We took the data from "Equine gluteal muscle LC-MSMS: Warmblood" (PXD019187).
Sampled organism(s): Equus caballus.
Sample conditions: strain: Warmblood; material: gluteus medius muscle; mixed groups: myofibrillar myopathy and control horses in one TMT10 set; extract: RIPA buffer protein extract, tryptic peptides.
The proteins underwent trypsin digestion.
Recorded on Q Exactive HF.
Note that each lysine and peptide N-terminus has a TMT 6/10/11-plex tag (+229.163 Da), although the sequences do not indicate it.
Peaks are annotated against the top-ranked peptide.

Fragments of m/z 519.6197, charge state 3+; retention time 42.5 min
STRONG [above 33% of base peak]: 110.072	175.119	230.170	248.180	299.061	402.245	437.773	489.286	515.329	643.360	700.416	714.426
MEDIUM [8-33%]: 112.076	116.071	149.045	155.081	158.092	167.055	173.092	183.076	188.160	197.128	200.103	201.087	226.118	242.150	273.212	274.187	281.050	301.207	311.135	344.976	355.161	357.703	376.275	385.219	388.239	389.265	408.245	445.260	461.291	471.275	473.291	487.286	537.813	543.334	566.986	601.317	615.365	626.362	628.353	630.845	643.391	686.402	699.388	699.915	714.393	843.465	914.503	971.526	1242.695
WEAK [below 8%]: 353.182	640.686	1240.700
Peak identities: 175.119 y1 | 274.187 y2 | 402.245 y3 | 515.329 y4 | 643.391 y5 | 714.426 y6 | 843.465 y7 | 914.503 y8 | 971.526 y9 | 301.207 b1 | 388.239 b2 | 489.286 b3 | 643.360 b5 | 714.393 b6 | 158.092 y1-NH3 | 385.219 y3-NH3 | 626.362 y5-NH3 | 471.275 b3-H2O | 273.212 a1 | 461.291 a3 | 615.365 a5 | 686.402 a6 | 155.081 int. PG | 173.092 int. AE-CO | 183.076 int. AE-H2O | 200.103 int. AQ | 201.087 int. AE | 226.118 int. PGA | 242.150 int. QI | 355.161 int. PGAE | 230.170 whole tag
Likeliest peptide: ASTPGAEAQIQVR (confident, 99%)
Chemical formula: C63[13C]4H114N19[15N]O22; Monoisotopic mass: 1555.8521 Da; Bond coverage: 12 of 12; From protein: Anion exchange protein (SLC4A1, Q2Z1P9); Taxon: Equus caballus